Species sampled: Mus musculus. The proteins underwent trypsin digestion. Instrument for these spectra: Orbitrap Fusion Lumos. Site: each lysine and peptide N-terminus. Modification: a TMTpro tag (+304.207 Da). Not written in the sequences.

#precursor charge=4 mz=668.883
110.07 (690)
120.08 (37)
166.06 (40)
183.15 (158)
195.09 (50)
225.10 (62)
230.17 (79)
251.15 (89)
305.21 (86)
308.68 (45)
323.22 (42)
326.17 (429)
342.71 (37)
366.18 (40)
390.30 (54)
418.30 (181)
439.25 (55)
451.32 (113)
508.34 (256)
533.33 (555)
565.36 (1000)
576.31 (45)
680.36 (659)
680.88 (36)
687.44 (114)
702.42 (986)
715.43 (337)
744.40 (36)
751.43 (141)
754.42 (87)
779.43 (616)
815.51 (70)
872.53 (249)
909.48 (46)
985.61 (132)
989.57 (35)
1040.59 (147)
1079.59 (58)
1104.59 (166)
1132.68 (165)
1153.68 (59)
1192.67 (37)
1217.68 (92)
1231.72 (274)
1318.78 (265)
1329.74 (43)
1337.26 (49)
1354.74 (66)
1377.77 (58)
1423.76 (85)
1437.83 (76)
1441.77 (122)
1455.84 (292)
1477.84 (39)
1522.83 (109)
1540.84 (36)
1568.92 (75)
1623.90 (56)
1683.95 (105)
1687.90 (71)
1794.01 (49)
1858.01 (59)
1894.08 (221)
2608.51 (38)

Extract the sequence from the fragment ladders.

The neutral mass of the precursor (m/z 668.883, 4+) is 2671.503 Da.

For the y series, read from the C-terminus and start from water plus a proton (19.018):
y1 451.32: +432.30 = K(+304.21)
y2 508.34: +57.02 = G
y3 565.36: +57.02 = G
y4 702.42: +137.06 = H
y5 815.51: +113.09 = L/I
y6 872.53: +57.02 = G
y7 985.61: +113.08 = L/I
y8 1132.68: +147.07 = F
y10 1318.78: +186.10 = a gap consistent with S + V
y11 1455.84: +137.06 = H
y12 1568.92: +113.08 = L/I
y13 1683.95: +115.03 = D
y15 1894.08: +210.13 = a gap consistent with L/I + P
MH+ minus the last y ion: 778.43 = residues not identified by this step

Take a proton (1.007) as the start and read the b series from the N-terminus:
b1 418.30: +417.29 = L/I with the terminal +304.21
b2 533.33: +115.03 = D
b3 680.36: +147.03 = M(+15.99)
b4 779.43: +99.07 = V
b6 989.57: +210.14 = a gap consistent with L/I + P
b7 1104.59: +115.02 = D
b8 1217.68: +113.09 = L/I
b9 1354.74: +137.06 = H
b10 1441.77: +87.03 = S
b11 1540.84: +99.07 = V
b12 1687.90: +147.06 = F
b14 1858.01: +170.11 = a gap consistent with A + V, or G + L/I

Result: LDM(+15.99)V[gap 210.14]DLHSVFLGLHGGK, incomplete where a mass is shown. L stands for leucine or isoleucine, which have the same mass.

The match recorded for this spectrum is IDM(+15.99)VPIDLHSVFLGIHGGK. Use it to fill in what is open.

PI weighs 210.137, for the gap of 210.14.
Peptide mass: 2671.502 Da (calculated).

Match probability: 99%
Fragment matches: y1 at 451.32, y2 at 508.34, y3 at 565.36, y4 at 702.42, y5 at 815.51, y6 at 872.53, y7 at 985.61, y8 at 1132.68, y10 at 1318.78, y11 at 1455.84, y12 at 1568.92, y13 at 1683.95, y15 at 1894.08, b1 at 418.30, b2 at 533.33, b3 at 680.36, b4 at 779.43, b6 at 989.57, b7 at 1104.59, b8 at 1217.68, b9 at 1354.74, b10 at 1441.77, b11 at 1540.84, b12 at 1687.90, b14 at 1858.01, y11-H2O at 1437.83, b4-CH4SO at 715.43, b7-CH4SO at 1040.59, b8-CH4SO at 1153.68, b10-CH4SO at 1377.77, b10-H2O at 1423.76, b11-H2O at 1522.83, b12-CH4SO at 1623.90, b14-CH4SO at 1794.01, a1 at 390.30, a4 at 751.43, int. HG at 195.09, int. HS at 225.10, int. LH at 251.15, int. PID at 326.17, int. DLH at 366.18, int. PIDL at 439.25, int. PIDLH at 576.31, imm H at 110.07, imm F at 120.08, whole tag at 305.21